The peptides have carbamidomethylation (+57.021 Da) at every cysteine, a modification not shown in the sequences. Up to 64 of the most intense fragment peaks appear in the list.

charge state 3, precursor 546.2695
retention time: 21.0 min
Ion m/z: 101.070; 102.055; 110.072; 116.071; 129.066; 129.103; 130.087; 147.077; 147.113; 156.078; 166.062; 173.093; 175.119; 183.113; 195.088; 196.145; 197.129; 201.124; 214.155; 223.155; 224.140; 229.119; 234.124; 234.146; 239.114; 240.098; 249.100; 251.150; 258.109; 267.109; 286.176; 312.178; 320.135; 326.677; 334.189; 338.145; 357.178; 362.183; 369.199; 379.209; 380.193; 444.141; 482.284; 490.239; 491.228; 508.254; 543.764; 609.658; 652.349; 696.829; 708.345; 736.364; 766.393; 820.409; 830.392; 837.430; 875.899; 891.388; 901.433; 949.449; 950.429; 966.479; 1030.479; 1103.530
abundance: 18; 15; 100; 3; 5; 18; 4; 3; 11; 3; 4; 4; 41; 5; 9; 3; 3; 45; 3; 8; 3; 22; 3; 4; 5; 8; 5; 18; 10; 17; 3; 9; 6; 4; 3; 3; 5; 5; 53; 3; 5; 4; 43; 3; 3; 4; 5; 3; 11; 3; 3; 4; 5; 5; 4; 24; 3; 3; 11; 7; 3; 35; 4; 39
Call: VEQLHEANSM[+15.9949]LGHR, 99%
Modifications: oxidation on M10 | Theoretical neutral mass: 1635.7787 Da | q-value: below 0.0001 | Precursor neutral mass: 1635.787 Da | Order not shown by the fragments: V1-E2, L4-H5, N8-M10
Ion assignments: 110.072 Imm-H | 369.199 y3 | 201.124 a2 | 482.284 y4 | 175.119 y1 | 1103.530 y10-CH4SO | 966.479 y9-CH4SO | 837.430 y8-CH4SO | 229.119 b2 | 251.150 int LH | 101.070 Imm-Q | 267.109 int HE | 102.055 Imm-E | 901.433 y8 | 652.349 y6-CH4SO | 258.109 int EQ | 312.178 y2 | 195.088 int GH | 240.098 int EQ-H2O | 223.155 int LH-CO | 320.135 int HEA-H2O | 249.100 int HE-H2O | 357.178 b3 | 362.183 int LHE-H2O | 239.114 int HE-CO | 766.393 y7-CH4SO | 380.193 int LHE | 736.364 b6 | 1030.479 y9 | 830.392 y7 | 508.254 int EQLH | 379.209 int QLH | 338.145 int HEA

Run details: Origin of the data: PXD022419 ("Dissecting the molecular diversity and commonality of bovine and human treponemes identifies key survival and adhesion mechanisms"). The sample: material: cell pellet. enzyme=trypsin. Spectra were acquired on Q Exactive.